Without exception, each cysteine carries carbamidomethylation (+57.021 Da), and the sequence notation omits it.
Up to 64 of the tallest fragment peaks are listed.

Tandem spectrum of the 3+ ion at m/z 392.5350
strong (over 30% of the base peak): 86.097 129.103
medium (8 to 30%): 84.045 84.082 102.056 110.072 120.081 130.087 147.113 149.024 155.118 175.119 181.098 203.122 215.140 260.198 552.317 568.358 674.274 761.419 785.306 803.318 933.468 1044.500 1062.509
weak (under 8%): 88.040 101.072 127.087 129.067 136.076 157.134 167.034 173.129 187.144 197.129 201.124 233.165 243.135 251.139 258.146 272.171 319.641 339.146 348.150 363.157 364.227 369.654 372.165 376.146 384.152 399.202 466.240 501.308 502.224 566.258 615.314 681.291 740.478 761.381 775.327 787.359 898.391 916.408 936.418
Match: IEGDDRTELK [99%]
Calculated monoisotopic mass: 1174.5830 Da | Mass error: +0.2 ppm | Explained intensity: 55% | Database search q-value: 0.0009 | Measured neutral mass: 1174.583 Da
Annotation:
  84.045 immonium E-18
  84.082 immonium K-17
  86.097 immonium L/I
  88.040 immonium D
  102.056 immonium E
  129.103 y1-18
  130.087 y1-17
  147.113 y1
  215.140 a2
  243.135 b2
  260.198 y2
  502.224 int. DRTE
  761.419 y6
  787.359 b7
  898.391 b8-18
  916.408 b8
  933.468 y8
  1044.500 y9-18
  1062.509 y9

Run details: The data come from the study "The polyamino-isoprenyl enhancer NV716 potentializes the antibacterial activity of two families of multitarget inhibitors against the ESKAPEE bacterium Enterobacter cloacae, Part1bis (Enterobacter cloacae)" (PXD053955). organism=Enterobacter cloacae. Cells treated overnight with probe plus NV716 were bead-lysed, clicked to desthiobiotin-PEG3-azide and enriched on streptavidin. Proteins ran briefly into a NuPAGE gel and were trypsin digested. LC-MS/MS ran on a Q Exactive Plus with HCD, label-free quantification. Sample conditions: strain: ATCC 23355; material: cell lysate; extract: streptavidin enrichment of click-labelled proteins. Protein cleavage by trypsin. Measurements were performed with Q Exactive Plus as the instrument. Where isotope peaks gave a fragment's charge, it was converted to its singly charged m/z.